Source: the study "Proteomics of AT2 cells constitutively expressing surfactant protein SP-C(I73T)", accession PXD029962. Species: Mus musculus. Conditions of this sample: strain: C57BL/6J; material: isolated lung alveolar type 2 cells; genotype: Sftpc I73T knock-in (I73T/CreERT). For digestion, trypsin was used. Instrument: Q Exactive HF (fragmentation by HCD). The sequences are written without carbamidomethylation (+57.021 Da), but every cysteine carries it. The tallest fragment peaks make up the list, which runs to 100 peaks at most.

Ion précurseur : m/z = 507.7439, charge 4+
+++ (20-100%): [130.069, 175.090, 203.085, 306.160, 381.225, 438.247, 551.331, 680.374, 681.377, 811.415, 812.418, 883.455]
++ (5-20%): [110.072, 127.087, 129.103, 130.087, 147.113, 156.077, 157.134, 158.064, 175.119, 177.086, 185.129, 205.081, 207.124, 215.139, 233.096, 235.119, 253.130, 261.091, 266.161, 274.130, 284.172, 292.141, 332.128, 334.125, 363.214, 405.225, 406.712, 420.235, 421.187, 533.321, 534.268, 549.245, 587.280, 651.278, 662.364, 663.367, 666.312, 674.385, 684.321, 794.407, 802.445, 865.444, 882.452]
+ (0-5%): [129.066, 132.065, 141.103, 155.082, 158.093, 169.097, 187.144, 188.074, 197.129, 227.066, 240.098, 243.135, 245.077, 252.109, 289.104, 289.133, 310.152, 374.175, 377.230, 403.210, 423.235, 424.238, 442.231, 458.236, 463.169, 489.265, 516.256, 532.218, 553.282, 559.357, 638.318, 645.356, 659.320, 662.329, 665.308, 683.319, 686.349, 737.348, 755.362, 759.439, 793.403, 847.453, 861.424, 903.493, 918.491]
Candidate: ALEDETKNHEAQIQDMR (high)
Modifications: none; Molecular formula: C82H134N26O32S; Mass error: +4.3 ppm; Intensity explained: 11%; Taxon: Mus musculus
Ion assignments:
- 110.072: H immonium
- 157.134: a(2)
- 158.093: y(1)-17
- 175.119: y(1)
- 185.129: b(2)
- 289.133: y(2)-17
- 306.160: y(2)
- 421.187: y(3)
- 532.218: y(4)-17
- 549.245: y(4)
- 662.329: y(5)
- 861.424: y(7)